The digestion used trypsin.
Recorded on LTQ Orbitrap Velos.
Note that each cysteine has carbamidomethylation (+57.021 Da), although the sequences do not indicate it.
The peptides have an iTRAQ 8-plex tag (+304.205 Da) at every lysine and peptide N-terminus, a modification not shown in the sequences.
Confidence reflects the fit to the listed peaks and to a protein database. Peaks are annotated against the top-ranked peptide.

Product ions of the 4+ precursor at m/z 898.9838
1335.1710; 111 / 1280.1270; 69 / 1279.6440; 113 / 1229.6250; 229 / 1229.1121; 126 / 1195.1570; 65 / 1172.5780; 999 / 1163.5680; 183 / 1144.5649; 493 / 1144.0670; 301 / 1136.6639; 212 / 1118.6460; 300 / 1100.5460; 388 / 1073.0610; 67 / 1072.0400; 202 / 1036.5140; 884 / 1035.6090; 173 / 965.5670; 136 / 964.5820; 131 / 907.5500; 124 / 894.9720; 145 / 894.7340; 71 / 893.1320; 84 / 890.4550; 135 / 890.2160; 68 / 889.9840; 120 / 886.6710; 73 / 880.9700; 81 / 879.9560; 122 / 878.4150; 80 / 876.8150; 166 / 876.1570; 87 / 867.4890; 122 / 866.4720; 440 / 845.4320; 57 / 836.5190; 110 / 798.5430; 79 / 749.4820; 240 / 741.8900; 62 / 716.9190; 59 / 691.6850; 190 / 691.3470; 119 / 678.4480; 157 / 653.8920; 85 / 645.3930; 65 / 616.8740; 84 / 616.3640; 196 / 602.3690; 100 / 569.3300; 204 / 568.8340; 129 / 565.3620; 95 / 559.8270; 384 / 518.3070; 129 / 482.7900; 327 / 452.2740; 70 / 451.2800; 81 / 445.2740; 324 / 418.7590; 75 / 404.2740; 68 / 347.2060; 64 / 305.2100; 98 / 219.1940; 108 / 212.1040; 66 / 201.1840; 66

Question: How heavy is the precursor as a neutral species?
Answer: Result 3591.906 Da; calc: (m/z − 1.00728) × 4.

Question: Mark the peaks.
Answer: 305.2100 is cleaved tag | 347.2060 is y3+ | 452.2740 is b1+ | 565.3620 is b2+ | 678.4480 is b3+ | 691.3470 is y16+++ | 691.6850 is y16+++ M+1 | 741.8900 is y11++ | 749.4820 is b4+ | 836.5190 is b5+ | 878.4150 is y8+ | 879.9560 is y13++ | 894.7340 is p-NH3++++ | 907.5500 is b6+ | 964.5820 is b7+ | 1035.6090 is b8+ | 1036.5140 is y16++ | 1072.0400 is y17++ | 1100.5460 is y18++ | 1118.6460 is b9-H2O+ | 1136.6639 is b9+ | 1144.0670 is y19++ | 1144.5649 is y19++ M+1 | 1163.5680 is y20-H2O++ | 1172.5780 is y20++ | 1229.1121 is y21++ | 1279.6440 is y22++ | 1335.1710 is y24-NH3++

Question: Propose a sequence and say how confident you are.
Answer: FILASAGATIGSGAPTDYIGKDDTISDATR, 99%

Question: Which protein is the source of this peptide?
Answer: NAD-dependent epimerase/dehydratase domain-containing protein (PTTT1_LOCUS11572, A0A8J9S2Q1), residues 150 to 179.

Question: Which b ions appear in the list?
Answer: b1, b2, b3, b4, b5, b6, b7, b8 and b9.

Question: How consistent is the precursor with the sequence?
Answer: The calculated m/z equals 898.9793; accordingly, the error equals +5.0 ppm.

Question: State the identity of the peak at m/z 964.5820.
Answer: m/z 964.5820: b7+, the first 7 residues (FILASAG), charge 1+.